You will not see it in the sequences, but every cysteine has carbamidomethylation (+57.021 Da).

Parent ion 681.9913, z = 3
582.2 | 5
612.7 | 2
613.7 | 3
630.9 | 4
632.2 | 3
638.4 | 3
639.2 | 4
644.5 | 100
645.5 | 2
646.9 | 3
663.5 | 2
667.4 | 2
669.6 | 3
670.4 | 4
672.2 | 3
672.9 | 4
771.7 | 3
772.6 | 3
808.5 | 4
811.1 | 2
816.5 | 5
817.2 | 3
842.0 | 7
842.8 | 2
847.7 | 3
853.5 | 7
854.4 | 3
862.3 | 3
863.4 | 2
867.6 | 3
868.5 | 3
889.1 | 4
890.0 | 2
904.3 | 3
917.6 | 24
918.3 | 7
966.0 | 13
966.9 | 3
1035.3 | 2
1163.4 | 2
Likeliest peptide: IPGAYGDTEMFTEEDIKK - firm
Chemical formula: C90H138N20O32S
Precursor mass error: +0.7 ppm
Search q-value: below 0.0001
Explained peaks:
632.2: y(5)
862.3: y(7)
853.5: y(14)^2
889.1: y(15)^2
917.6: y(16)^2
966.0: y(17)^2
644.5: y(17)^3
904.3: b(9)
1035.3: b(10)
863.4: y(7) iso1

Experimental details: Sample organism: Magallana gigas. Sample details: material: gill mitochondria; extract: phosphoprotein-enriched mitochondrial proteins. The peptides come from proteins digested with trypsin. Low-resolution MS/MS; allow 0.5 m/z on fragment masses.